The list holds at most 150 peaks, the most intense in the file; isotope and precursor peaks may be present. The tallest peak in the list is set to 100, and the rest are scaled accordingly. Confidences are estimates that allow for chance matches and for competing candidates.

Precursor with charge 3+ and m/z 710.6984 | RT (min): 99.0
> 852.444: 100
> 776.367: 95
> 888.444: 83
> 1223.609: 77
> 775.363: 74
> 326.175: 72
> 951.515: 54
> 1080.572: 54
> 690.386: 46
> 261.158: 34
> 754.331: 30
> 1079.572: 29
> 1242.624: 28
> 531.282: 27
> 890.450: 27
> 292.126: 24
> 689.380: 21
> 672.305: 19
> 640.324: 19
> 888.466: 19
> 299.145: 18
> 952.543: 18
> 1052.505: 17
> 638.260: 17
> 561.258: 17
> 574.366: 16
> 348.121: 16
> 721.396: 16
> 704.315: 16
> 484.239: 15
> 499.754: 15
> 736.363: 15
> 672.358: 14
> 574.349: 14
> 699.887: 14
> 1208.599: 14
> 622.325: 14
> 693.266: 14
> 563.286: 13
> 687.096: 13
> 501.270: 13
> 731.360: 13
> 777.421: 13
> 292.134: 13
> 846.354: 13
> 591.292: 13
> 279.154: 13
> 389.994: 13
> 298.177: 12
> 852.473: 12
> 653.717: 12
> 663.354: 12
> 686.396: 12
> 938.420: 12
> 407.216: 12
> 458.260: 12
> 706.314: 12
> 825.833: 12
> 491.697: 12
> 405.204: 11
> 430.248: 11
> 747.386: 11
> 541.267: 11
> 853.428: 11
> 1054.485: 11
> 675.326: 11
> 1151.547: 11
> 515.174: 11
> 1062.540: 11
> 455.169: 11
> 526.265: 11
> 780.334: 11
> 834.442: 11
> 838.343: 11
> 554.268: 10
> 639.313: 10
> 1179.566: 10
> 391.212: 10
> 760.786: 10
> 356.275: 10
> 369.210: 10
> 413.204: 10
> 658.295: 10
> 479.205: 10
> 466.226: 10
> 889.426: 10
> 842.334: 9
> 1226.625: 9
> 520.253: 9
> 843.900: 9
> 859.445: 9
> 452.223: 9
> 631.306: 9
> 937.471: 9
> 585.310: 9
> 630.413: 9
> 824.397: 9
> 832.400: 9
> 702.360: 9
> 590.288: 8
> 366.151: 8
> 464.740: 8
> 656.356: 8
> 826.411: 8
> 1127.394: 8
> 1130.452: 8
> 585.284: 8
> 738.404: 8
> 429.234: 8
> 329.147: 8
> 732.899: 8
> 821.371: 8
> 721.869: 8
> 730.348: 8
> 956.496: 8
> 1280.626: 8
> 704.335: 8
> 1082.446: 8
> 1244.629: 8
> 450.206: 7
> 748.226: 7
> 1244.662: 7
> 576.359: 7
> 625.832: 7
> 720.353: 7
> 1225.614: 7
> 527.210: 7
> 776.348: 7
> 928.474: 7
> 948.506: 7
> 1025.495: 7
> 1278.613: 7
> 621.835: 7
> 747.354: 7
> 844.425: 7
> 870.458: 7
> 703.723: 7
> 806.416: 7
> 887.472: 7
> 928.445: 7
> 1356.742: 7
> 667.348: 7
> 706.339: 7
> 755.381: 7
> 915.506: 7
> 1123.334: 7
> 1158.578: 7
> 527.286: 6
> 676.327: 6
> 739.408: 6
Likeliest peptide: APEVSQYIYQVYDSILKN
P(correct): 0.99
Alternative assignments: none found
Modified residues: none; Chemical formula: C98H148N22O31; Matched intensity: 25%; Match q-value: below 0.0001; Residues the ladder does not order: A1-S5, Q6-Y7, S14-L16, K17-N18
Annotated peaks: 261.158: y2, 413.204: int(PEVS), 429.234: int(DSIL), 466.226: b5-H2O, 484.239: b5, 531.282: y9-H2O 2+, 574.349: y5, 672.358: y6-NH3, 689.380: y6, 775.363: b7, 834.442: y7-H2O, 852.444: y7, 888.444: b8, 951.515: y8, 1062.540: y9-NH3, 1079.572: y9, 1179.566: b10, 1225.614: y10-NH3, 1226.625: y10-NH3 iso1, 1242.624: y10

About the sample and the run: Biological source: Homo sapiens. Conditions of this sample: material: cerebral cortex; clinical group: Alzheimer disease; extract: sarkosyl-insoluble fraction. Digested with trypsin. Instrument used: timsTOF Pro.